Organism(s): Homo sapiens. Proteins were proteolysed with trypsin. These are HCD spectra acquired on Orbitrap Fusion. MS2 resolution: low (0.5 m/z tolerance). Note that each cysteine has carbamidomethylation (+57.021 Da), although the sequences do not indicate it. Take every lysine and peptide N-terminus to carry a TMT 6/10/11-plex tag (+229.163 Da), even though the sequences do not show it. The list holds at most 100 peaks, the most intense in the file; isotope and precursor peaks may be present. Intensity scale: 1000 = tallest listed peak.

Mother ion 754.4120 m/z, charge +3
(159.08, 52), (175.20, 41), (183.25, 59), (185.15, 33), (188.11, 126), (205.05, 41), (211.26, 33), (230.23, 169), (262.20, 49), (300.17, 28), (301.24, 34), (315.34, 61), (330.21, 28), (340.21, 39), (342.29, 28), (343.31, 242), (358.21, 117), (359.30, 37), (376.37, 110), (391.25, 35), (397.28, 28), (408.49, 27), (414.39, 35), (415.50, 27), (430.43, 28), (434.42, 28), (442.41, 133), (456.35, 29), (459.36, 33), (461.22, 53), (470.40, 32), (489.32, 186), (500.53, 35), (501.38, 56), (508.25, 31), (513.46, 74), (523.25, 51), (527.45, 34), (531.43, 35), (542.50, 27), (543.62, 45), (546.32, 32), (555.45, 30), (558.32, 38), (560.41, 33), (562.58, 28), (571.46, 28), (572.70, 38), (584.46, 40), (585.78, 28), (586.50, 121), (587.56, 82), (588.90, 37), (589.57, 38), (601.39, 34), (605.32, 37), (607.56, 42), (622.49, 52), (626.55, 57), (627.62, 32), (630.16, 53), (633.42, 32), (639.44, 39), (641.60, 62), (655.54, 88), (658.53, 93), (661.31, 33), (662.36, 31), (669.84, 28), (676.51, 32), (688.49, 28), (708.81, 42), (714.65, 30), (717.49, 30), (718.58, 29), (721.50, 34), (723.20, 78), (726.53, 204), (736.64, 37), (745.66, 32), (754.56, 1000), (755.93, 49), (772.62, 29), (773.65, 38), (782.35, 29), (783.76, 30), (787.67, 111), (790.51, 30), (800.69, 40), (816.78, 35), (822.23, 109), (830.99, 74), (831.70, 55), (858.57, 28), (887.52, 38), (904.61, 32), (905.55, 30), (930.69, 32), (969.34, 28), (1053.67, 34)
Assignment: KPFVALGSGEESPLEGW (firm)
Formula: C99[13C]8H163N21[15N]2O30 | Error: -0.2 ppm | Matched intensity: 14% | Bonds covered: 11 of 16 | Organism: Homo sapiens | Neutral mass: 2260.214 Da
Ion assignments:
y1	205.05
y2	262.20
y3	391.25
y5	601.39
y6	688.49
b4	930.69
b5²⁺	501.38
b7²⁺	586.50
b8²⁺	630.16
b9²⁺	658.53
b10²⁺	723.20
b11²⁺	787.67
b12²⁺	830.99
immonium W	159.08